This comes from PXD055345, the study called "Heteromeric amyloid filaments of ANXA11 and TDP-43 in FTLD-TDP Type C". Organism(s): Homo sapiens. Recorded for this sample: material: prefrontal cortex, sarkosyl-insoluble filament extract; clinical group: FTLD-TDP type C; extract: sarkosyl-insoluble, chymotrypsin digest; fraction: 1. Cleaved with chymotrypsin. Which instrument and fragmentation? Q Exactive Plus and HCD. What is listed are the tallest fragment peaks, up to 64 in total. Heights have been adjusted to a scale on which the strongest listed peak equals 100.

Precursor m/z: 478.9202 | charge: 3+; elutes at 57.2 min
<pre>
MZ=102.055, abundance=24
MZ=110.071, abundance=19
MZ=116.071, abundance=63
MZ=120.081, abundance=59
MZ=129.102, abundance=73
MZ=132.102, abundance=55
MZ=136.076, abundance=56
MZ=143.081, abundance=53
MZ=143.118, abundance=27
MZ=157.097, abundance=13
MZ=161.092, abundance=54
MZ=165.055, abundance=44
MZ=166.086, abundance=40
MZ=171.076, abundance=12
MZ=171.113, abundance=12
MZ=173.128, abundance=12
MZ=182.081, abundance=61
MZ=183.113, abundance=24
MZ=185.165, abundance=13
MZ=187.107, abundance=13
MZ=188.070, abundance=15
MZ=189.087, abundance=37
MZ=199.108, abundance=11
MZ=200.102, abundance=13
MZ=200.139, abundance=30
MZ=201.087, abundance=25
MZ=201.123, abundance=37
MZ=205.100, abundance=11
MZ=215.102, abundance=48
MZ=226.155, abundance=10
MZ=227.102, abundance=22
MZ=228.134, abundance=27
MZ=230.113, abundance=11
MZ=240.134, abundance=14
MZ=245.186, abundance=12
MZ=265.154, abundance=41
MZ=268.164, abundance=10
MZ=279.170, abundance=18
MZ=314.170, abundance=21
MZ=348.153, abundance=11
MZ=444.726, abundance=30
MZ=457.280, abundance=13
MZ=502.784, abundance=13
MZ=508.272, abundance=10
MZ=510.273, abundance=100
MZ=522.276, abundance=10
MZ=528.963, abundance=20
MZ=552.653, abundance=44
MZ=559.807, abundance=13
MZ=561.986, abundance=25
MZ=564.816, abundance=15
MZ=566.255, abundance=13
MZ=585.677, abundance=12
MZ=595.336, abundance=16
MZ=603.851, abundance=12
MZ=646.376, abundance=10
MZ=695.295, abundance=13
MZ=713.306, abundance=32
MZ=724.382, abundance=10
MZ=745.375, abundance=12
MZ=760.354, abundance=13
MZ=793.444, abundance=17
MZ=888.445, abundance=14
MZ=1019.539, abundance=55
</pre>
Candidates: {"STGAVPEFKEEKL": 0.99}
Calculated monoisotopic mass: 1433.7402 Da; Intensity explained: 30%; Source protein: Hydroxysteroid dehydrogenase-like protein 2 (HSDL2, Q6YN16); Protein positions: 287-299; Protein's organism: Homo sapiens; Cleavage: one end was not made by the enzyme; Order not fixed by the main ion series: S1-T2, G3-A4, P6-E7, K9-K12
Labelled peaks: immonium E at 102.06, immonium F at 120.08, y1 at 132.10, a2 at 161.09, b2-H2O at 171.08, b2 at 189.09, int. GAV at 228.13, int. TGA at 230.11, int. AVP at 268.16, y8(2+) at 510.27, y9(2+) at 559.81, y5 at 646.38, int. PEFKEE at 760.35, y6 at 793.44, y8 at 1019.54